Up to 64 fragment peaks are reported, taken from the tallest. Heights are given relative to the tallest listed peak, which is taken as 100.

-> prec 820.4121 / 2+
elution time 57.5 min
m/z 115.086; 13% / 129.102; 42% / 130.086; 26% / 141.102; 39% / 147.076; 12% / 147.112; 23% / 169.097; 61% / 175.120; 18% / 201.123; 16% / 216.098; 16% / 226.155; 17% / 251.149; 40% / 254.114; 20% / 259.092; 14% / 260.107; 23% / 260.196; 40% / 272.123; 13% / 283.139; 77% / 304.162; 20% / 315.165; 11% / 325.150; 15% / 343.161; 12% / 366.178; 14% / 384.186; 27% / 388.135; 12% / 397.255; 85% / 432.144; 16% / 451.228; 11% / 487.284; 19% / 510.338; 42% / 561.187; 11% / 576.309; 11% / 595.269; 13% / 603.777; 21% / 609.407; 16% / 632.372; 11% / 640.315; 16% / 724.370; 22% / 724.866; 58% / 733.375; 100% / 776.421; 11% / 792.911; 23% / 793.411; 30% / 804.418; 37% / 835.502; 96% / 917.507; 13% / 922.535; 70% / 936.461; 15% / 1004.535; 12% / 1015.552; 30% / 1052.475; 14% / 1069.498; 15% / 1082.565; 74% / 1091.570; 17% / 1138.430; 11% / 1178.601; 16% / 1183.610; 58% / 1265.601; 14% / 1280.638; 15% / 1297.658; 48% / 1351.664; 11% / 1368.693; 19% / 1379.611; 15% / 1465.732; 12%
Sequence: SSPANTC[Carbamidomethyl]SPEVIHLK - 0.99
Modifications: carbamidomethylation on C7
Calculated monoisotopic mass: 1638.8036 Da
Intensity explained: 69%
Protein: Diacylglycerol kinase beta (Dgkb, Q6NS52)
Protein positions: 121-135
Taxon: Mus musculus
Stretches of unproven order: P9-E10
Fragment matches: y1-H2O+ at 129.102, y1-NH3+ at 130.086, internal-PA-CO at 141.102, a2+ at 147.076, y1+ at 147.112, internal-PA at 169.097, internal-NT at 216.098, internal-IH at 251.149, b3-H2O+ at 254.114, y2+ at 260.196, b3+ at 272.123, internal-PAN at 283.139, a4+ at 315.165, b4-H2O+ at 325.150, b4+ at 343.161, internal-PANT at 384.186, y3+ at 397.255, y4+ at 510.338, internal-PEVIH at 576.309, y5+ at 609.407, y13-H2O++ at 724.370, y13-NH3++ at 724.866, y13++ at 733.375, y7+ at 835.502, y8+ at 922.535, y9+ at 1082.565, y10+ at 1183.610, y11-NH3+ at 1280.638, y11+ at 1297.658, y12-NH3+ at 1351.664, y12+ at 1368.693, y13+ at 1465.732
Further peaks fit a co-eluting peptide: SGDNSSSSLGDVVTGTR, charge 2, m/z 819.88; its peaks: y1+ at 175.120, y6+ at 632.372, y8+ at 804.418, y9+ at 917.507, y10+ at 1004.535, y11+ at 1091.570, y12+ at 1178.601

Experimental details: The sample was taken from Mus musculus. Experimental condition: material: whole brain; genotype: wild type (Grb2 fl/fl control). Digestion enzyme: trypsin. Peptides were fragmented with HCD and the spectra were recorded on Q Exactive Plus.